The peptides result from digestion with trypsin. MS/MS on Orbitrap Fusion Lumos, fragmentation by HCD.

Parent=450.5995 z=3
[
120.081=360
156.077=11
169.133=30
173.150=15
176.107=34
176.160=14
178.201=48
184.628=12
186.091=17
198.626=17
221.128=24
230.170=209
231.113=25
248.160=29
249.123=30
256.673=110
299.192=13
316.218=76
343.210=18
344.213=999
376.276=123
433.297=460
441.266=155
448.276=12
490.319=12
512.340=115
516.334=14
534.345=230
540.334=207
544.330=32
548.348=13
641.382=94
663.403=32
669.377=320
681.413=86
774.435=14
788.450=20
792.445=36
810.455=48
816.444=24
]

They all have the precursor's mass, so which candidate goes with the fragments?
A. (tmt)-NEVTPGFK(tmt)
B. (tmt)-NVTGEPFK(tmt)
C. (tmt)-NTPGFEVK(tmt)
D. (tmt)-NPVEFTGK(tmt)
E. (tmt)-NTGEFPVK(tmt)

Choice D, (tmt)-NPVEFTGK(tmt). b and y ions with a match: 2 for A, 3 for B, 2 for C, 10 for D and 2 for E.

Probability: 0.99
Peak assignments: {"344.213": "b1", "433.297": "y2", "120.081": "immonium F", "669.377": "b4", "534.345": "y3", "230.170": "cleaved tag", "540.334": "b3", "441.266": "b2", "376.276": "y1", "512.340": "a3", "641.382": "a4", "681.413": "y4", "316.218": "a1", "810.455": "y5", "792.445": "y5-H2O", "663.403": "y4-H2O", "249.123": "FT internal", "231.113": "FT-H2O internal", "221.128": "FT-CO internal", "816.444": "b5", "788.450": "a5", "516.334": "y3-H2O"}